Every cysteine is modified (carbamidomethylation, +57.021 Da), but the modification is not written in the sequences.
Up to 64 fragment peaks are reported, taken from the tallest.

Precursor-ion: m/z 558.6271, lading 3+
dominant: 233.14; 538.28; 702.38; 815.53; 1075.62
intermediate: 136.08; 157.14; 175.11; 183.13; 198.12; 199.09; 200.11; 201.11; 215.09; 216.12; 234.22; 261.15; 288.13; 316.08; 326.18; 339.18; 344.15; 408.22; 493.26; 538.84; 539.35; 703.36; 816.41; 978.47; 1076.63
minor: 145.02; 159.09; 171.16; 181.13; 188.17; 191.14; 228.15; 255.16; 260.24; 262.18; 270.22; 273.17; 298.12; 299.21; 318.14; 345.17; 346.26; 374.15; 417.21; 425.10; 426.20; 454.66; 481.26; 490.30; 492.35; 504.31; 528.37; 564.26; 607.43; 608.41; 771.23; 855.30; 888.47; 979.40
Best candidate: AGSQVGVPYIYNHLR (prob. 99%)
Molecular formula: C76H116N22O21 | Calculated monoisotopic mass: 1672.8685 Da | Mass error: -5.4 ppm | Matched intensity: 52% | Backbone bonds with an ion: 9 of 14 | From protein: Transmembrane 9 superfamily member (AB1Y20_018718, A0AB34JSY5) | Location: 161-175 | Protein's organism: Prymnesium parvum | Residues the ladder does not order: A1-S3, V5-V7, N12-H13
Fragment ions:
175.11,y1
288.13,y2
539.35,y4
702.38,y5
815.53,y6
978.47,y7
1075.62,y8
538.28,y8(2+)
216.12,b3
344.15,b4
157.14,y1-18
198.12,b3-18
326.18,b4-18
188.17,a3
270.22,y2-18 or y4(2+)
408.22,y3-17 or y6(2+)
136.08,imm(Y)
703.36,y5+i
816.41,y6+i
979.40,y7+i
1076.63,y8+i

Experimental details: Species sampled: Prymnesium parvum. Experimental condition: strain: 12B1; material: lyophilized cell pellet; extract: tryptic peptides (urea/SDS lysate). Protease: trypsin. MS2 spectra: HCD, acquired on Orbitrap Fusion. Expect fragment mass errors of up to 0.5 m/z.